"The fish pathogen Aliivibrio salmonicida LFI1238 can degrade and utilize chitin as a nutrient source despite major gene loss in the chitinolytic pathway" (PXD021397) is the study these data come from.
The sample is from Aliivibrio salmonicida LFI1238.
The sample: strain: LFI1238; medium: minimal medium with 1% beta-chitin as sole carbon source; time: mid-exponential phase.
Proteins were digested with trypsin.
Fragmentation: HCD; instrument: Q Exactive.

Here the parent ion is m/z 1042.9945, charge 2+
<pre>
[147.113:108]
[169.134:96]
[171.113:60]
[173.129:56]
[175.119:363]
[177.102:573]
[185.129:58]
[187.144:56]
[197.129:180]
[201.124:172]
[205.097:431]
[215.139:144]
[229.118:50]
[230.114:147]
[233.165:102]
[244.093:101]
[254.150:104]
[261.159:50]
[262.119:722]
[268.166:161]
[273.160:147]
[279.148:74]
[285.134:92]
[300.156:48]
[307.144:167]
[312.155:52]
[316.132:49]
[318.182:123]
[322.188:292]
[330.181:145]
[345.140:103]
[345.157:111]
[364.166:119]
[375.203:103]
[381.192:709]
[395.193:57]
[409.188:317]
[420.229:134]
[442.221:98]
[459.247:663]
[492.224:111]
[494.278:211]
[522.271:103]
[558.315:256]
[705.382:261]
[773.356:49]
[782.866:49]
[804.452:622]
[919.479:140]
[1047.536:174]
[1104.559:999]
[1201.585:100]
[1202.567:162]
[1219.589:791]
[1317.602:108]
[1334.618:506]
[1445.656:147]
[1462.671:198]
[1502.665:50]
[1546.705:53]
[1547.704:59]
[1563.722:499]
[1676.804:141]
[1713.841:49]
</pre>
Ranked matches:
* GFGFITQDN[Deamidated]GGADVFVHFR (99%)
Modified residues: deamidation on N9
Calculated monoisotopic mass: 2083.9752 Da
Precursor error: -0.4 ppm
Bond coverage: 16 of 18
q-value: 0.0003
Measured neutral mass: 2083.974 Da
Annotation:
175.119	y1+
177.102	a2+
187.144	internal-IT-CO
197.129	internal-IT-H2O
205.097	b2+
215.139	internal-IT
230.114	internal-TQ
233.165	internal-FI-CO
244.093	internal-QD
261.159	internal-FI
262.119	b3+
285.134	internal-HF
318.182	internal-GFI
322.188	y2+
345.140	internal-TQD
381.192	a4+
409.188	b4+
442.221	y3-NH3+
459.247	y3+
494.278	a5+
522.271	b5+
558.315	y4+
705.382	y5+
773.356	y14-H2O++
804.452	y6+
919.479	y7+
1047.536	y9+
1104.559	y10+
1201.585	y11-H2O+
1202.567	y11-NH3+
1219.589	y11+
1334.618	y12+
1445.656	y13-NH3+
1462.671	y13+
1546.705	y14-NH3+
1547.704	y14-NH3+ iso1
1563.722	y14+
1676.804	y15+